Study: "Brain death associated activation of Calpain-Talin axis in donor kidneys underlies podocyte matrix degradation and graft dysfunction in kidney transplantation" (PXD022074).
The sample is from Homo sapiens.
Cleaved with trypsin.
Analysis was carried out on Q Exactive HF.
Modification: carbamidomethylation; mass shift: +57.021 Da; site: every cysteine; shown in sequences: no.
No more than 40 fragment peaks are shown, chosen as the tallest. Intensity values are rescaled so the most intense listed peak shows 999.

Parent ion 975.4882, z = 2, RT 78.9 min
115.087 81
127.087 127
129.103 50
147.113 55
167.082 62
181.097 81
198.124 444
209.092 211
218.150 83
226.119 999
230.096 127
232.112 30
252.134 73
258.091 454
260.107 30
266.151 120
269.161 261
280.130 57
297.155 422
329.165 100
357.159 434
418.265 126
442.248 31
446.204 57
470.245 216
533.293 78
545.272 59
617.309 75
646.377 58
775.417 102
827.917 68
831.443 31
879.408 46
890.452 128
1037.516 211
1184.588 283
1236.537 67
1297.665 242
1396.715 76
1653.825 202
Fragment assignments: 226.119: b2, 258.091: PC internal, 198.124: a2, 357.159: PCV internal, 297.155: b3, 1184.588: y10, 269.161: a3, 1297.665: y11, 470.245: PCVL internal, 209.092: b2-NH3, 1037.516: y9, 1653.825: y14, 890.452: y8, 127.087: a1, 230.096: PC-CO internal, 418.265: y4, 775.417: y7, 218.150: y2, 533.293: y5, 617.309: PCVLF internal, 646.377: y6, 280.130: b3-NH3, 147.113: y1, 129.103: y1-H2O, 260.107: CV internal, 232.112: CV-CO internal
Sequence: [+26.0157]-QAAPCVLFFDELDSIAK - 85%; alternatively something else - 15%
Mods: an acetaldehyde adduct on the N-terminus | Mass error: +0.7 ppm | Intensity explained: 85% | Backbone bonds with an ion: 12 of 16 | Observed mass: 1948.962 Da | Residues whose order the peaks leave open: Q1-A2, P4-V6, S14-I15